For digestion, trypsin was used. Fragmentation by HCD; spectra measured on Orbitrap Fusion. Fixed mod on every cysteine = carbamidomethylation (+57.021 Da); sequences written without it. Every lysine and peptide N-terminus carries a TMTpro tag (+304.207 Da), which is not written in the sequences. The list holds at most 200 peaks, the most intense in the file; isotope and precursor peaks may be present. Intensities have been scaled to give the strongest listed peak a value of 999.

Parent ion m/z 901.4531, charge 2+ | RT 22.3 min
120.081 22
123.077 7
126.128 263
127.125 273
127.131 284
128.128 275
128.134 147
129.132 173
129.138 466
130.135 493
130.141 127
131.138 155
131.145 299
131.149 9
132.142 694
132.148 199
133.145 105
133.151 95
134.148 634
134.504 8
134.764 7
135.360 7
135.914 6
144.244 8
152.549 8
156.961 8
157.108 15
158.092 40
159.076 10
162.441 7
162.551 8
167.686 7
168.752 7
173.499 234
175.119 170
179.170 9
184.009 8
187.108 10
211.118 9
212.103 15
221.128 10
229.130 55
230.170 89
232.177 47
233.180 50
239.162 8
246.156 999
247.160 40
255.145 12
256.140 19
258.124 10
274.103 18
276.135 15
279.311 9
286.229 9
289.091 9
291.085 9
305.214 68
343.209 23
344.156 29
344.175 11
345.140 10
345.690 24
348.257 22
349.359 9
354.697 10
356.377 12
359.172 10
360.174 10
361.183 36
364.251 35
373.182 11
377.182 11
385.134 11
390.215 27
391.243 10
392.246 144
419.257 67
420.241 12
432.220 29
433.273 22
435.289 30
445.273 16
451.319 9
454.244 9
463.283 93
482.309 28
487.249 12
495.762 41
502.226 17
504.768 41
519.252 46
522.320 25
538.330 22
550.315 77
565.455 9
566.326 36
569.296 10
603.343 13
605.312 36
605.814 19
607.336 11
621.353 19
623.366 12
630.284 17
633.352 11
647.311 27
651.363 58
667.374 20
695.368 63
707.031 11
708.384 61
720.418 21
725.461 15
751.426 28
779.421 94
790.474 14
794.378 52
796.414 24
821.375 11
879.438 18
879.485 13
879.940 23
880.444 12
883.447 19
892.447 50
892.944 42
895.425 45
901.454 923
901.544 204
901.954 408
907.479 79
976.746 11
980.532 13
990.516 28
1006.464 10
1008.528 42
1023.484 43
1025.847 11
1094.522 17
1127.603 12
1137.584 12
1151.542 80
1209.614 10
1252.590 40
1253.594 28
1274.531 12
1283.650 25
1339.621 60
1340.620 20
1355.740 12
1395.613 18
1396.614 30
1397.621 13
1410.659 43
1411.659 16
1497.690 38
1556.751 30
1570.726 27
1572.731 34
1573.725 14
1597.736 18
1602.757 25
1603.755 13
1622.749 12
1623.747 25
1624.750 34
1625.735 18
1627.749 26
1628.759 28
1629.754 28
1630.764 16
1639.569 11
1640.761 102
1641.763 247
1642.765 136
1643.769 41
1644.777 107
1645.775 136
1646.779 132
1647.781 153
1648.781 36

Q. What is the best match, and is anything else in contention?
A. SASTGAQTFQSADAR
Posterior probability: 99%
Could also be: none

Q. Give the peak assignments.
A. 120.081 (immonium F), 126.128 (tag reporter), 127.125 (tag reporter), 127.131 (tag reporter), 128.128 (tag reporter), 128.134 (tag reporter), 129.132 (tag reporter), 129.138 (tag reporter), 130.135 (tag reporter), 130.141 (tag reporter), 131.138 (tag reporter), 131.145 (tag reporter), 131.149 (tag reporter), 132.142 (tag reporter), 132.148 (tag reporter), 133.145 (tag reporter), 133.151 (tag reporter), 134.148 (tag reporter), 157.108 (y1-H2O), 158.092 (y1-NH3), 159.076 (internal AS), 175.119 (y1), 229.130 (y2-NH3), 246.156 (y2), 247.160 (y2 M+1), 274.103 (internal SAD), 276.135 (internal FQ), 305.214 (tag ion), 344.156 (y3-NH3), 345.140 (internal SADA), 359.172 (internal QTF-H2O), 361.183 (y3), 364.251 (a1), 377.182 (internal QTF), 392.246 (b1), 432.220 (y4), 435.289 (a2), 445.273 (b2-H2O), 463.283 (b2), 502.226 (y5-NH3), 519.252 (y5), 522.320 (a3), 550.315 (b3), 623.366 (a4), 630.284 (y6-NH3), 633.352 (b4-H2O), 647.311 (y6), 651.363 (b4), 708.384 (b5), 751.426 (a6), 779.421 (b6), 794.378 (y7), 879.485 (a7), 892.447 (parent-H2O++), 892.944 (parent-H2O++ M+1), 895.425 (y8), 901.454 (parent++), 901.954 (parent++ M+1), 907.479 (b7), 980.532 (a8), 990.516 (b8-H2O), 1006.464 (y9-NH3), 1008.528 (b8), 1023.484 (y9), 1094.522 (y10), 1137.584 (b9-H2O), 1151.542 (y11), 1252.590 (y12), 1253.594 (y12 M+1), 1283.650 (b10), 1339.621 (y13), 1340.620 (y13 M+1), 1410.659 (y14), 1411.659 (y14 M+1), 1556.751 (b13)